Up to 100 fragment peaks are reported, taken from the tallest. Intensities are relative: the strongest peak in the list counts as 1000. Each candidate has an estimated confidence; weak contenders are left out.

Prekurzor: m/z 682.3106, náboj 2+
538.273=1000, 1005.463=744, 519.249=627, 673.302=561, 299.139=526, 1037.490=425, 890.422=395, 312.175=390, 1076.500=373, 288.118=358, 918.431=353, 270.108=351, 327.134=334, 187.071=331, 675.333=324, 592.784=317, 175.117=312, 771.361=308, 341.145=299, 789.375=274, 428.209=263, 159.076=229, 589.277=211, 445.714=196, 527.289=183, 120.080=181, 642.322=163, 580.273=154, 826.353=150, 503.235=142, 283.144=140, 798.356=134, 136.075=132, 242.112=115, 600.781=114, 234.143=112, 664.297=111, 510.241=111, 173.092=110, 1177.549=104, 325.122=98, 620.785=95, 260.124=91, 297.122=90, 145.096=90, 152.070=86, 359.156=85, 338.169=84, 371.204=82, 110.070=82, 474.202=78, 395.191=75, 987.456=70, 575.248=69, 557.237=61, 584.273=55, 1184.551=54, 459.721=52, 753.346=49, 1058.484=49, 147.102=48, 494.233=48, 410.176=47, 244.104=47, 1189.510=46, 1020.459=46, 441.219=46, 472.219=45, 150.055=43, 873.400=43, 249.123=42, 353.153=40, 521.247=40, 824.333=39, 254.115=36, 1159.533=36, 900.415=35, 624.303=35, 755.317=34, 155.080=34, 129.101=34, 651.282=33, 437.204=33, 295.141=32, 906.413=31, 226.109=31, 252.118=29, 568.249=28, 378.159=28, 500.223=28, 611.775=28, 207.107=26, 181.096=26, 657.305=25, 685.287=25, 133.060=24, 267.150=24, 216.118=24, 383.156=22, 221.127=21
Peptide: DATASFEDVGHSK (99%)
Mods: none | Formula: C57H86N16O23 | Calculated mass: 1362.6052 Da | Bonds covered: 9 of 12 | Neutral mass: 1362.607 Da | Stretches of unproven order: D1-A2, V9-G10, S12-K13
Annotated peaks: y2+ at 234.143; y3+ at 371.204; y5+ at 527.289; y6+ at 642.322; y7+ at 771.361; y8+ at 918.431; y8++ at 459.721; y9+ at 1005.463; y9++ at 503.235; y10+ at 1076.500; y11+ at 1177.549; y11++ at 589.277; b2+ at 187.071; b3+ at 288.118; b4+ at 359.156; y1-H2O+ at 129.101; y7-H2O+ at 753.346; y8-H2O+ at 900.415; y9-H2O+ at 987.456; y9-H2O++ at 494.233; y10-H2O+ at 1058.484; y11-H2O+ at 1159.533; y11-H2O++ at 580.273; b3-H2O+ at 270.108; b4-H2O+ at 341.145; b6-H2O+ at 575.248; a2+ at 159.076; a3+ at 260.124; precursor-H2O++ at 673.302; internal AT-CO at 145.096; internal AT-H2O at 155.080; internal AT at 173.092; imm H at 110.070; imm F at 120.080

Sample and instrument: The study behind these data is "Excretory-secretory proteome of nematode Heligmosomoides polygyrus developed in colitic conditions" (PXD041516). Origin (species): Heligmosomoides polygyrus bakeri. Conditions of this sample: material: excretory-secretory products; time: L4 stage (6 days post infection). The peptides come from proteins digested with trypsin. The instrument used was LTQ Orbitrap Elite.